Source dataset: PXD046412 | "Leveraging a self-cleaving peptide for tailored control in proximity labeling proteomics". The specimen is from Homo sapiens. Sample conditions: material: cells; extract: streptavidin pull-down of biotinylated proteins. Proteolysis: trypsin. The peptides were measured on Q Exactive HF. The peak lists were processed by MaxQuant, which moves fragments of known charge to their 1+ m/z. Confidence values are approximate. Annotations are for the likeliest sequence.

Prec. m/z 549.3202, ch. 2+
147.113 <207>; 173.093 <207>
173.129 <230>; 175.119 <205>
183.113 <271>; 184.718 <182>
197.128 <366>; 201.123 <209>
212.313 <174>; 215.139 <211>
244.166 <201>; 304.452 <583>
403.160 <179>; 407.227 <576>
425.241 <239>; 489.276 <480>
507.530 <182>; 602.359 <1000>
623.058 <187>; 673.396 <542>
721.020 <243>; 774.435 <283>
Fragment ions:
- 173.093: int(TA)
- 175.119: y1+
- 183.113: a2+
- 197.128: int(LT-H2O)
- 215.139: int(LT)
- 407.227: b4-H2O+
- 425.241: b4+
- 489.276: y4+
- 602.359: y5+
- 673.396: y6+
- 774.435: y7+
Candidates:
#1 [-17.0265]-QVLTALLNSR (confidence 0.99)
Intensity explained: 63% | Cleavages seen: 5 of 9 | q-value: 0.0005 | Protein's organism: Homo sapiens | Order not shown by the fragments: Q1-L3, L7-S9